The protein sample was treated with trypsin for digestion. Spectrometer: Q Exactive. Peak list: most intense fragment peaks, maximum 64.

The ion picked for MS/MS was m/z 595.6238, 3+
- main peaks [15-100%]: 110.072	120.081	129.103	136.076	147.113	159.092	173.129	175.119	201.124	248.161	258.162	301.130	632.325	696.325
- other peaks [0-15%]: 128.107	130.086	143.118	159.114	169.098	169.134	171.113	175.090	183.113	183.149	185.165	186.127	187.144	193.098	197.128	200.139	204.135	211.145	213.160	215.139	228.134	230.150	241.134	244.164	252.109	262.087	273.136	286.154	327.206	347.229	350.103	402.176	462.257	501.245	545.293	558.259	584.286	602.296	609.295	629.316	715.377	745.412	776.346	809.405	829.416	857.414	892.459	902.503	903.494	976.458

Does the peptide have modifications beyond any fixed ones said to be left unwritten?
Yes, the peptide is modified: oxidation on M8 and oxidation on M11.

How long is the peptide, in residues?
Peptide length = 15 residues.

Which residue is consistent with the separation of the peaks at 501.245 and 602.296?
The two peaks differ by 101.051; this matches threonine (T), residue mass 101.048.

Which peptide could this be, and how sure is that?
SIYHTLNM[Oxidation]LSM[Oxidation]DVTK (confidence 0.99)

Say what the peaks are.
y1 at 147.113 | y2 at 248.161 | y3 at 347.229 | y4 at 462.257 | y5 at 609.295 | y6 at 696.325 | y7 at 809.405 | b2 at 201.124 | b4 at 501.245 | b5 at 602.296 | b6 at 715.377 | b7 at 829.416 | b8 at 976.458 | y1-H2O at 129.103 | y1-NH3 at 130.086 | y2-H2O at 230.150 | y5-CH4SO at 545.293 | y6-CH4SO at 632.325 | y7-CH4SO at 745.412 | b2-H2O at 183.113 | b5-H2O at 584.286 | a2 at 173.129 | internal-TL-CO at 187.144 | internal-TL-H2O at 197.128 | internal-LN-CO at 200.139 | internal-TL at 215.139 | internal-LN at 228.134 | internal-NM[Oxidation] at 262.087 | internal-YH-CO at 273.136 | internal-YH at 301.130 | internal-SM[Oxidation]D at 350.103 | internal-YHT at 402.176 | H immonium at 110.072 | Y immonium at 136.076

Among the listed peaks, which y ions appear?
y1, y2, y3, y4, y5, y6 and y7.

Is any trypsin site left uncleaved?
None present.

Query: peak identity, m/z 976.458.
The identity of the m/z 976.458 peak is b8: the first 8 residues (SIYHTLNM), charge 1+.